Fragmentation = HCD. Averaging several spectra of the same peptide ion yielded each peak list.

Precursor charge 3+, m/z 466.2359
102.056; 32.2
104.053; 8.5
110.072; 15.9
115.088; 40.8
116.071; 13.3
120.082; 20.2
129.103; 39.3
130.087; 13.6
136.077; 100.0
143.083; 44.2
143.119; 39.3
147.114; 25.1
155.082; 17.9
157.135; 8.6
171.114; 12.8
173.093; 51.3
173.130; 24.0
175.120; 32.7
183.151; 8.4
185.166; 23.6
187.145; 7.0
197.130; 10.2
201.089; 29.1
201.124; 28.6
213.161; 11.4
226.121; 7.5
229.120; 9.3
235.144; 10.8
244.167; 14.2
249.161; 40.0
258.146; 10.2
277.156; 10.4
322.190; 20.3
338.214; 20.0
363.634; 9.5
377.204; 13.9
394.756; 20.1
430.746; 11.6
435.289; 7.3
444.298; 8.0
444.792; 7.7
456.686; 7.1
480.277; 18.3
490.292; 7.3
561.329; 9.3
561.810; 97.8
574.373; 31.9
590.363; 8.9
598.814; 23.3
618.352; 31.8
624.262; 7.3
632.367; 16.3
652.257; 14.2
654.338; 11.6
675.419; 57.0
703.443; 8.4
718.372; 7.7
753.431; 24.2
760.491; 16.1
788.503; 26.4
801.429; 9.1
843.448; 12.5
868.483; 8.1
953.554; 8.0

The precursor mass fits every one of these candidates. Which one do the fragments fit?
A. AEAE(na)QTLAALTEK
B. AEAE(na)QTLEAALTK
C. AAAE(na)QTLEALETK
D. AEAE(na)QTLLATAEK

A; AEAE(na)QTLAALTEK. For the b and y ions, the match counts are 8 for A, 5 for B, 5 for C and 5 for D.

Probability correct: 99%
Identified fragments: {"y1": 147.11, "y3": 377.20, "y4": 490.29, "y5": 561.33, "y6": 632.37, "y11²⁺": 598.81, "b2": 201.09, "b6": 652.26, "y1-H2O": 129.10, "y1-NH3": 130.09, "y2-H2O": 258.15, "y12-H2O²⁺": 654.34, "a2": 173.09, "a6": 624.26, "imm. E": 102.06}